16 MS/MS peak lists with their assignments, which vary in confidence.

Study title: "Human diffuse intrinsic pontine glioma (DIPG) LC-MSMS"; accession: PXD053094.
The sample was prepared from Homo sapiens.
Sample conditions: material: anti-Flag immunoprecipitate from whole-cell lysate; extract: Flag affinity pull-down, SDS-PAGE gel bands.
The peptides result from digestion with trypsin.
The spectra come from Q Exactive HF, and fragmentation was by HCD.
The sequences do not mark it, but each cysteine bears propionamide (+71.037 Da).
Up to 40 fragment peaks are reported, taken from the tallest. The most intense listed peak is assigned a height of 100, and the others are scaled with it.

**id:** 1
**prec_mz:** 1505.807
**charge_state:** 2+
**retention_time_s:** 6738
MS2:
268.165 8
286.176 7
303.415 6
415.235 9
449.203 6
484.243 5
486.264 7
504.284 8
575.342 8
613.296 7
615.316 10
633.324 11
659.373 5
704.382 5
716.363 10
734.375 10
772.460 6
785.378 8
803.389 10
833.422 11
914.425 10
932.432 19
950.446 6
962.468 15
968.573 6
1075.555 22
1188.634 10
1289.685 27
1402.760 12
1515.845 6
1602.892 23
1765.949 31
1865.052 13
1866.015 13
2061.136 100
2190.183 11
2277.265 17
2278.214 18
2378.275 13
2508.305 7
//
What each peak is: y5 575.342 | y6 +E 704.382 | y7 +E 833.422 | y8 +E 962.468 | y9 +L 1075.555 | y10 +L 1188.634 | y11 +T 1289.685 | y12 +I 1402.760 | y13 +L 1515.845 | y14 +S 1602.892 | y15 +Y 1765.949 | y18 +PVV 2061.136 | y19 +E 2190.183 | y21 +TS 2378.275 | b3 +ALT 286.176 | b5 +FA 504.284 | b6 +E 633.324 | b7 +T 734.375 | b9 +SE 950.446 | b3-H2O 268.165 | b4-H2O 415.235 | b5-H2O 486.264 | b6-H2O 615.316 | b7-H2O 716.363 | b8-H2O 803.389 | b9-H2O 932.432 | internal-TFAE 449.203 | internal-PVVYSL 659.373
Interpretation: ALTFAETSEPVVYSLITLLEEESEIVK (prob. 0.99)

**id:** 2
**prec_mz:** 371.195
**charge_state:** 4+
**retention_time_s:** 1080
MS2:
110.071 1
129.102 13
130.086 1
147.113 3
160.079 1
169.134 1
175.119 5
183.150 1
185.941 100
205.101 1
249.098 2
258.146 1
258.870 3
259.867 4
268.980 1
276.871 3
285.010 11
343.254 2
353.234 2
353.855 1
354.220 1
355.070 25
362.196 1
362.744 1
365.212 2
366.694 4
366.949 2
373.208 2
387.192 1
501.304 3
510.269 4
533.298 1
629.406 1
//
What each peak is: y1 +K 147.113 | y4 +KEE 533.298 | y6^2 +PV 365.212 | y1-H2O 129.102 | y1-NH3 130.086 | y2-H2O 258.146 | y3-H2O 387.192 | b2-H2O 249.098 | precursor-H2O^4 366.694 | imm. H 110.071 | precursor-H2O^4 isotope 366.949
Interpretation: EHQETKPVKEEK (prob. 0.90)

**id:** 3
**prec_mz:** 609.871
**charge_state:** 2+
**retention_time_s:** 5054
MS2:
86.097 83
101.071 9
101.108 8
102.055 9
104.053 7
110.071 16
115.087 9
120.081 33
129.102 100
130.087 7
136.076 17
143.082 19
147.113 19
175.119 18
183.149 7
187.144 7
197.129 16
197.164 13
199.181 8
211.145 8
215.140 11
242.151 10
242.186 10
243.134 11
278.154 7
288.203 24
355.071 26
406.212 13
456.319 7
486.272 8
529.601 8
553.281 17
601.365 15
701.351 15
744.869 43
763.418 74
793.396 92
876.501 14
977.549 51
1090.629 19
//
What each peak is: y1 +K 147.113 | y2 +M 278.154 | y4 +GA 406.212 | y5 +F 553.281 | y7 +PL 763.418 | y8 +L 876.501 | y9 +T 977.549 | y10 +L 1090.629 | b2 +KL 242.186 | b4 +TL 456.319 | y1-H2O 129.102 | y1-NH3 130.087 | a1 101.108 | internal-LP-CO 183.149 | internal-LT-CO 187.144 | internal-LT-H2O 197.129 | internal-LP 211.145 | internal-LT 215.140 | internal-PLFGA 486.272 | imm. L/I 86.097 | imm. M 104.053 | imm. F 120.081
Interpretation: KLTLPLFGAMK (prob. 0.99)

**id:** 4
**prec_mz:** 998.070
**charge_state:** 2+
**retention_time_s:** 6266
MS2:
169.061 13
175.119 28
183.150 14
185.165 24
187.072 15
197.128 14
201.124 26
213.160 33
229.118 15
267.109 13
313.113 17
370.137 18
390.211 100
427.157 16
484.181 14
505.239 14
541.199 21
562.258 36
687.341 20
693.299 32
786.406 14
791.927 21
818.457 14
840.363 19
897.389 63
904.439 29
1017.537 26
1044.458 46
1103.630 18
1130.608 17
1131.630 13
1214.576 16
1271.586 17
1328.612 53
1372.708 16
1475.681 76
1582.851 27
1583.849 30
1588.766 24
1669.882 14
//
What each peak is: y8 904.439 | y10 +LL 1130.608 | y12 +NQ 1372.708 | y14 +PL 1582.851 | y14^2 791.927 | y15 +S 1669.882 | b2 +LV 213.160 | a2 185.165 | y14 isotope 1583.849
Interpretation: LVISPLNQLLSMFTGPHK (prob. 0.90)

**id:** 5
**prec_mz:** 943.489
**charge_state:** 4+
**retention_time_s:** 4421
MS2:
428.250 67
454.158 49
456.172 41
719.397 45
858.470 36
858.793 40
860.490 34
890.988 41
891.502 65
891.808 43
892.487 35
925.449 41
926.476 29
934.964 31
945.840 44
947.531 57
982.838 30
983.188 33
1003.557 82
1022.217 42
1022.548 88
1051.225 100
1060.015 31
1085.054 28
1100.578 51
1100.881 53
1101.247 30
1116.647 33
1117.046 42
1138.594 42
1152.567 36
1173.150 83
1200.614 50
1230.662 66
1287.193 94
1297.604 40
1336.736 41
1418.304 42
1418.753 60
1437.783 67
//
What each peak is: y10 1003.557 | y11 +L 1116.647 | y14 +PSH 1437.783 | y14^2 719.397 | y17^2 +SQK 890.988 | y18^2 +L 947.531 | y23^2 1173.150 | y24^2 +D 1230.662 | y25^2 +L 1287.193 | y25^3 858.470 | y26^2 +V 1336.736 | y26^3 891.502 | y27^3 +Y 945.840 | y29^3 +TQ 1022.217 | y30^3 +S 1051.225 | b5-NH3 456.172 | y29^3 isotope 1022.548
Interpretation: TAADNFSTQYVLDGSGHILSQKPSHLGQGTTVTALR (prob. 0.90)

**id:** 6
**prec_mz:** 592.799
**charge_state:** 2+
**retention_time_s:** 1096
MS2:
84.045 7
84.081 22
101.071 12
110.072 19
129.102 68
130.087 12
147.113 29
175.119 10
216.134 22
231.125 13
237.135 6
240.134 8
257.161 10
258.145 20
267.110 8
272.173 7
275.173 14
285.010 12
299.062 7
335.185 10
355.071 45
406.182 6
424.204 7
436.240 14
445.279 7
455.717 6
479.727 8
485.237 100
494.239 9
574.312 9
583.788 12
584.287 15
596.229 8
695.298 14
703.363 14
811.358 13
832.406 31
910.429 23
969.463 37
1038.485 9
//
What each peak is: y1 +K 147.113 | y2 +Q 275.173 | y4 +AV 445.279 | y6 +EE 703.363 | y7 +E 832.406 | y8 +H 969.463 | y8^2 485.237 | b2 +SK 216.134 | b7 811.358 | b7^2 406.182 | b8 +V 910.429 | b8^2 455.717 | b9 +Q 1038.485 | y1-H2O 129.102 | y1-NH3 130.087 | y2-H2O 257.161 | y2-NH3 258.145 | b3-H2O 335.185 | precursor-NH3^2 584.287 | internal-HE 267.110 | imm. E-H2O 84.045 | imm. K-NH3 84.081 | imm. Q 101.071 | imm. H 110.072
Interpretation: SKHEEEAVQK (prob. 0.99)

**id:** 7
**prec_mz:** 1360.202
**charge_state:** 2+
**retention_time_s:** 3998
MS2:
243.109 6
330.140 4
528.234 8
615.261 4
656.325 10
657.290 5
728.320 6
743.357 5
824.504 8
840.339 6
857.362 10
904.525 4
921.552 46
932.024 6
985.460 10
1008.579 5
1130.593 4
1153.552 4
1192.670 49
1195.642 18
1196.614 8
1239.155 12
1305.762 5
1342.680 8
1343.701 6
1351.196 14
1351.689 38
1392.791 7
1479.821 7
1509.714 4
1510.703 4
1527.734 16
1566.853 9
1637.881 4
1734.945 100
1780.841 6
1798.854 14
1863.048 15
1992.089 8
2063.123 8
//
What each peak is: y7 824.504 | y8 +P 921.552 | y9 +S 1008.579 | y11 +PS 1192.670 | y12 +L 1305.762 | y13 +S 1392.791 | y14 +S 1479.821 | y15 +S 1566.853 | y16 +A 1637.881 | y17 +P 1734.945 | y18 +K 1863.048 | y18^2 932.024 | y19 +E 1992.089 | y20 +A 2063.123 | y23^2 +PTE 1195.642 | y24^2 +S 1239.155 | b2 +NQ 243.109 | b3 +S 330.140 | b6 +PTE 657.290 | b7 +A 728.320 | b8 +E 857.362 | b9 +K 985.460 | b11 +PA 1153.552 | b15 1527.734 | b18 +PSS 1798.854 | y8-NH3 904.525 | b8-NH3 840.339 | b15-H2O 1509.714 | b15-NH3 1510.703 | b18-H2O 1780.841 | precursor-H2O^2 1351.196 | precursor-NH3^2 1351.689 | internal-PTEAE 528.234 | internal-PTEAEK 656.325
Interpretation: NQSPTEAEKPASSSLPSSPPPQLLTR (prob. 0.99)

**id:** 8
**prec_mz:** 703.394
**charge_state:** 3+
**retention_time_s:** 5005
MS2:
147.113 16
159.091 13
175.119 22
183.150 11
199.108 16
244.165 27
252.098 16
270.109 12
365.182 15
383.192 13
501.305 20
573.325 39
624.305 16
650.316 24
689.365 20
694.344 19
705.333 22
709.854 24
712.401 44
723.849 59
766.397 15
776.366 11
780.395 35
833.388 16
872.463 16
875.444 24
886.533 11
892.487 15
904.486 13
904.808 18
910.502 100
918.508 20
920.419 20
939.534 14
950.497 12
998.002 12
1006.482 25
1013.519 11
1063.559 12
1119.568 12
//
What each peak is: y1 +K 147.113 | y5 501.305 | y7 +PN 712.401 | y9 +PT 910.502 | y9-H2O 892.487
Interpretation: AATPTVVSATSLVPTPNPISGK (prob. 0.60)

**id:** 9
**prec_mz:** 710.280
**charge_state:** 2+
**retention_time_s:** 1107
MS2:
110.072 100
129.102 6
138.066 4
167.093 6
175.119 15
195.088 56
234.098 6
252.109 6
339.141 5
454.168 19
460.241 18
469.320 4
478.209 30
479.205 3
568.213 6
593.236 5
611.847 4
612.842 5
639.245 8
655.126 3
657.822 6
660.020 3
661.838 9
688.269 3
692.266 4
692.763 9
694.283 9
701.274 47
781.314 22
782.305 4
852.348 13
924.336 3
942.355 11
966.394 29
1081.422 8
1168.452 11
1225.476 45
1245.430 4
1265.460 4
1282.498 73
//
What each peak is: y1 +R 175.119 | y3 +CE 478.209 | y4 +D 593.236 | y5 +T 694.283 | y6 +S 781.314 | y7 +A 852.348 | y8 +N 966.394 | y9 +D 1081.422 | y10 +S 1168.452 | y11 +G 1225.476 | y12 +G 1282.498 | b2 +HG 195.088 | b3 +G 252.109 | b4 +S 339.141 | b5 +D 454.168 | b6 +N 568.213 | b7 +A 639.245 | b10 +STD 942.355 | y12-NH3 1265.460 | b3-H2O 234.098 | b10-H2O 924.336 | a2 167.093 | precursor-H2O^2 701.274 | imm. H 110.072
Interpretation: HGGSDNASTDCER (prob. 0.99)

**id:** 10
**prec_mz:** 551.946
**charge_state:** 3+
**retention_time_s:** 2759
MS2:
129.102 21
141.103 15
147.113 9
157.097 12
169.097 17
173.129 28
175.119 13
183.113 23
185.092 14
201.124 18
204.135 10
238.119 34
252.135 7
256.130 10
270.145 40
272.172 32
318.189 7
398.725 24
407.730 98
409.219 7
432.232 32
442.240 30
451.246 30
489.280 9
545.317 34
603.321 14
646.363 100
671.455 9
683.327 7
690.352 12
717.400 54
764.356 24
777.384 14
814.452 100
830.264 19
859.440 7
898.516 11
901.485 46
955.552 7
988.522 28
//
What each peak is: y1 +R 175.119 | y4 +SQV 489.280 | y5 +N 603.321 | y6 +S 690.352 | y7 +S 777.384 | b2 +SI 201.124 | b4 +AH 409.219 | b7 +PEE 764.356 | y12-NH3^2 683.327 | b2-H2O 183.113 | a2 173.129
Interpretation: SIAHPEEISSNSQVR (prob. 0.99)

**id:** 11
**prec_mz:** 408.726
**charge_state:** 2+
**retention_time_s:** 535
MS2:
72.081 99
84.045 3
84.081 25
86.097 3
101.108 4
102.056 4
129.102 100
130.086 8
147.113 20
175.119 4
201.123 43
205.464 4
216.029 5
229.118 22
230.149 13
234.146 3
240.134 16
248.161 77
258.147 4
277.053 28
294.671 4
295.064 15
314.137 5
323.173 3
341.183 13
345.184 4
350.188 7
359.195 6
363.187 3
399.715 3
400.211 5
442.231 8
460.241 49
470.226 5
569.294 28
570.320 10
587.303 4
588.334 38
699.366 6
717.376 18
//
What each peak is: y1 +K 147.113 | y2 +T 248.161 | y3 +D 363.187 | y4 +P 460.241 | y5 +K 588.334 | y5^2 294.671 | y6 +E 717.376 | y6^2 359.195 | b2 +VE 229.118 | b5 +KPD 569.294 | y1-H2O 129.102 | y1-NH3 130.086 | y2-H2O 230.149 | y4-H2O 442.231 | y5-H2O 570.320 | y6-H2O 699.366 | y6-H2O^2 350.188 | a2 201.123 | precursor-NH3^2 400.211 | internal-EK-H2O 240.134 | internal-EK 258.147 | internal-PDT 314.137 | internal-KPD 341.183 | internal-EKPD 470.226 | imm. V 72.081 | imm. E-H2O 84.045 | imm. K-NH3 84.081 | imm. K 101.108 | imm. E 102.056
Interpretation: VEKPDTK (prob. 0.99)

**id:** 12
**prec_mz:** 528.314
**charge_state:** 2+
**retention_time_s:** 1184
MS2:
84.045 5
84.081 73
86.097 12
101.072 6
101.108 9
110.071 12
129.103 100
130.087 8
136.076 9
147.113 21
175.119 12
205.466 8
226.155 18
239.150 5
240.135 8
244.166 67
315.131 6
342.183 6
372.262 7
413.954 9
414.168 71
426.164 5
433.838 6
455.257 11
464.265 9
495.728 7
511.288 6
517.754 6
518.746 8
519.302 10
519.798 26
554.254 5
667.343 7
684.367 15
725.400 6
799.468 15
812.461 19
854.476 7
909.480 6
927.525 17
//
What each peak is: y1 +K 147.113 | y2 +P 244.166 | y3 +K 372.262 | y7 799.468 | y8 +Q 927.525 | y8^2 464.265 | b6 684.367 | b7 +K 812.461 | b8^2 +P 455.257 | y1-H2O 129.103 | y1-NH3 130.087 | y2-H2O 226.155 | b2-H2O 239.150 | b2-NH3 240.135 | b5-NH3 554.254 | b6-NH3 667.343 | a1 101.108 | precursor-H2O^2 519.302 | precursor-NH3^2 519.798 | internal-ENA 315.131 | imm. E-H2O 84.045 | imm. K-NH3 84.081 | imm. L/I 86.097 | imm. Q 101.072
Interpretation: KQENALKPK (prob. 0.99)

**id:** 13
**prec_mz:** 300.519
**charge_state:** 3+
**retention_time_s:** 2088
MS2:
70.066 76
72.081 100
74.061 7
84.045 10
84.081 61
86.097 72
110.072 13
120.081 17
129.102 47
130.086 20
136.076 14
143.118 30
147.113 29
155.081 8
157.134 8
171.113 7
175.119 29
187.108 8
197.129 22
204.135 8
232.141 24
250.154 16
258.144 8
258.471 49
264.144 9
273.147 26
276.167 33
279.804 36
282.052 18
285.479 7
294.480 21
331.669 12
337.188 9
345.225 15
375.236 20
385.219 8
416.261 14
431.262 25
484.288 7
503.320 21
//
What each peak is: y1 +R 175.119 | y2 +G 232.141 | y3 +I 345.225 | y4 +A 416.261 | b4 385.219 | b5 +V 484.288 | b2-H2O^2 120.081 | imm. V 72.081 | imm. Q-NH3 84.045 | imm. K-NH3 84.081 | imm. L/I 86.097
Interpretation: KQAGVAIGR (prob. 0.99)

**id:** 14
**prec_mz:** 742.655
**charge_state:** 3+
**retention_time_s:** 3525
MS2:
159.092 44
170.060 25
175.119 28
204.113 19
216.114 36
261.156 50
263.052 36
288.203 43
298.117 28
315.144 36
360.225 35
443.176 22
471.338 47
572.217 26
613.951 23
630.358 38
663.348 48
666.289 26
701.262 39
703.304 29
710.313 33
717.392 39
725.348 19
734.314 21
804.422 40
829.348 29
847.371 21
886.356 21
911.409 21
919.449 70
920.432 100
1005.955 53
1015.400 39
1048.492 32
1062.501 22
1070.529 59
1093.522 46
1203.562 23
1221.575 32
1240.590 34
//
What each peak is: y2 +NK 261.156 | y3 +V 360.225 | y6 +GNV 630.358 | y7 +S 717.392 | y8 +S 804.422 | y9 +D 919.449 | y10 +E 1048.492 | b2 +WQ 315.144 | b7 886.356 | b8 +E 1015.400 | b2-NH3 298.117 | internal-PDTE 443.176 | internal-PDTEE 572.217 | internal-PDTEEE 701.262 | imm. W 159.092
Interpretation: WQPDTEEEYEDSSGNVVNK (prob. 0.99)

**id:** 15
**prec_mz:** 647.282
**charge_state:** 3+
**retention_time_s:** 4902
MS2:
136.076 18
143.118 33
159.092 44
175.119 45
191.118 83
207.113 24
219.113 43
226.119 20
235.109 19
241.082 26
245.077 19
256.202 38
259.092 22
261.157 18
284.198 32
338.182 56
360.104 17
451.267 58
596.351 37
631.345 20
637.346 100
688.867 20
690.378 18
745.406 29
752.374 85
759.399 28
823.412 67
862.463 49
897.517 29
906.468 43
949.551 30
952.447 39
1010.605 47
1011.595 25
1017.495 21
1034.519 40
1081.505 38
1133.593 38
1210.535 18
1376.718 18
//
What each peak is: y1 +R 175.119 | y2 +Y 338.182 | y3 +I 451.267 | y4 +W 637.346 | y5 +D 752.374 | y6 +A 823.412 | y7 +E 952.447 | y8 +E 1081.505 | y9 +E 1210.535 | internal-EDD 360.104 | imm. Y 136.076 | imm. W 159.092
Interpretation: GAEDDELEEEADWIYR (prob. 0.99)

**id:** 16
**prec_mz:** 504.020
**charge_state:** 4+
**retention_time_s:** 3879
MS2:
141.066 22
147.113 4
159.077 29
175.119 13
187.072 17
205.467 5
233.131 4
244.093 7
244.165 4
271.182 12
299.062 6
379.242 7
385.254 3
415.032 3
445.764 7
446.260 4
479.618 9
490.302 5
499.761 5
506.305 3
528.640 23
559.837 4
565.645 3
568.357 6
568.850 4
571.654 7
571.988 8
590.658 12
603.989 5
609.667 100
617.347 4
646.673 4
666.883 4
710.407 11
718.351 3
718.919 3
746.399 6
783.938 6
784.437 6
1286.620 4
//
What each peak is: y1 +R 175.119 | y3 +PI 385.254 | y4^2 +R 271.182 | y8^2 490.302 | y9^2 +R 568.357 | y9^3 379.242 | y12^2 +SVD 718.919 | y12^3 479.618 | y13^3 +F 528.640 | y14^3 +E 571.654 | y15^3 +G 590.658 | y16^3 +G 609.667 | b2 +GE 187.072 | b3 +G 244.093 | y9-NH3^2 559.837 | y12-NH3^2 710.407 | y13-NH3^2 783.938 | a2 159.077 | precursor-NH3^4 499.761 | y14^3 isotope 571.988 | y13-NH3^2 isotope 784.437
Interpretation: GEGGEFSVDRPIIDRPIR (prob. 0.99)